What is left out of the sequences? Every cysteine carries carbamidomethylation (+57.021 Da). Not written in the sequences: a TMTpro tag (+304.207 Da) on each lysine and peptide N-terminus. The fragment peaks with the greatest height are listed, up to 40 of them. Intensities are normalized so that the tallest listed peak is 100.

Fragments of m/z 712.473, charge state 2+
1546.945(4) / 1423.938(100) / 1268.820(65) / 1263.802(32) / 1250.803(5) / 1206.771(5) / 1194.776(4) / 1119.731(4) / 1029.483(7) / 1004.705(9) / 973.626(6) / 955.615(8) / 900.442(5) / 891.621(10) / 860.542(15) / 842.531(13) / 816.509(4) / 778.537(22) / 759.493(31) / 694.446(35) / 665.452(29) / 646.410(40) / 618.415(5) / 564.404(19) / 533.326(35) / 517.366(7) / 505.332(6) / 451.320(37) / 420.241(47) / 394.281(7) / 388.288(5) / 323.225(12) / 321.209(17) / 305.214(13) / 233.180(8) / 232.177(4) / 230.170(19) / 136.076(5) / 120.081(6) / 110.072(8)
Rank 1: DIILTLK
How sure: 99%
Calculated mass: 1422.9307 Da | Matched intensity: 63% | Bonds covered: 6 of 6 | Measured neutral mass: 1422.931 Da | Residues the ladder does not order: none
Labelled peaks:
| m/z | ion |
|---|---|
| 451.320 | y1 |
| 564.404 | y2 |
| 665.452 | y3 |
| 778.537 | y4 |
| 891.621 | y5 |
| 1004.705 | y6 |
| 420.241 | b1 |
| 533.326 | b2 |
| 646.410 | b3 |
| 759.493 | b4 |
| 860.542 | b5 |
| 973.626 | b6 |
| 842.531 | b5-18 |
| 955.615 | b6-18 |
| 505.332 | a2 |
| 618.415 | a3 |
| 1423.938 | prec |
| 305.214 | tag ion |

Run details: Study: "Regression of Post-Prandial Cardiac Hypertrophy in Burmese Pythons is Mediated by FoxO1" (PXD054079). The origin of the sample is Python bivittatus. Conditions of this sample: material: heart ventricle tissue; mixed: pooled feeding timepoints (TMT multiplex). Proteins were digested with trypsin. Mass spectrometer: Q Exactive HF-X. Peaks come from MaxQuant's processed lists, in which most multiply charged fragments are given as 1+.